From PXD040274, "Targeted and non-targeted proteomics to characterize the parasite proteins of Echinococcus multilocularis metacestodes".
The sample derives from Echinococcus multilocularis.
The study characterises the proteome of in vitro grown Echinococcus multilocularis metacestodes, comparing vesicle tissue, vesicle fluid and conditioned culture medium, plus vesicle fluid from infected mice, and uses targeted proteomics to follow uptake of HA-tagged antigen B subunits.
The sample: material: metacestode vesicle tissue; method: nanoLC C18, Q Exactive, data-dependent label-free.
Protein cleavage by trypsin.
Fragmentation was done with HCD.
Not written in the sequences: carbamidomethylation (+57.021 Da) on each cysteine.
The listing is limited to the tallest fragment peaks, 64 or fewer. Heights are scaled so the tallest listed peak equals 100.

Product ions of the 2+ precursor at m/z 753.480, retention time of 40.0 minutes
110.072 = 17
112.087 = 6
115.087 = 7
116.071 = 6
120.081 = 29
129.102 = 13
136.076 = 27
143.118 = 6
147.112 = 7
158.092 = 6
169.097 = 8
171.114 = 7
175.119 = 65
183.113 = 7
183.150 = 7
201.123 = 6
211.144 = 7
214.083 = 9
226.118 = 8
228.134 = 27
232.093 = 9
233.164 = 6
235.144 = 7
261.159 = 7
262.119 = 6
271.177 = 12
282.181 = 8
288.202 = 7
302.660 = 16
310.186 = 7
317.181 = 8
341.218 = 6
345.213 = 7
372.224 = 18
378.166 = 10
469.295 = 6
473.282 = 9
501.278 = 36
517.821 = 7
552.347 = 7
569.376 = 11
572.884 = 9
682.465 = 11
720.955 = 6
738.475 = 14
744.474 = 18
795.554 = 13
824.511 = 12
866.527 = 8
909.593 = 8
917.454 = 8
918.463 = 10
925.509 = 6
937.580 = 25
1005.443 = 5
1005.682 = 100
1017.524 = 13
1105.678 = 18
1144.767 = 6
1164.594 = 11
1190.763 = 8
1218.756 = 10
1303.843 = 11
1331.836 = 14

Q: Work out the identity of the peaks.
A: y9 = 1005.682 | y1 = 175.119 | b5 = 501.278 | b9 = 937.580 | prec-H2O++ = 744.474 | b11 = 1105.678 | b13 = 1331.836 | y7 = 795.554 | y2-NH3 = 271.177 | y6 = 682.465 | a13 = 1303.843 | y5 = 569.376 | b12 = 1218.756 | b3-H2O = 214.083 | y10-NH3++ = 572.884 | b3 = 232.093 | a5 = 473.282 | a9 = 909.593 | int(LPA) = 282.181 | a12 = 1190.763 | int(PA) = 169.097 | int(GL) = 171.114 | int(PI) = 211.144 | y2 = 288.202 | b10++ = 517.821 | y5-NH3 = 552.347 | int(PI-CO) = 183.150 | b9++ = 469.295 | int(GL-CO) = 143.118 | y10-NH3 = 1144.767 | imm(R-NH3) = 112.087 | y1-NH3 = 158.092

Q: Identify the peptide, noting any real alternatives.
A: SSGLRPIILPAILR
Confidence in the match: very high, 99%

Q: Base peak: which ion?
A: The m/z 1005.682 peak is y9, meaning the last 9 residues (PIILPAILR), charge 1+.

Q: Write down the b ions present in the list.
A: b3, b5, b9, b10, b11, b12 and b13.

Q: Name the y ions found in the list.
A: y1, y2, y5, y6, y7 and y9.

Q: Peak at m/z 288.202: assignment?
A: m/z 288.202, ion y2, the last 2 residues (LR), charge 1+.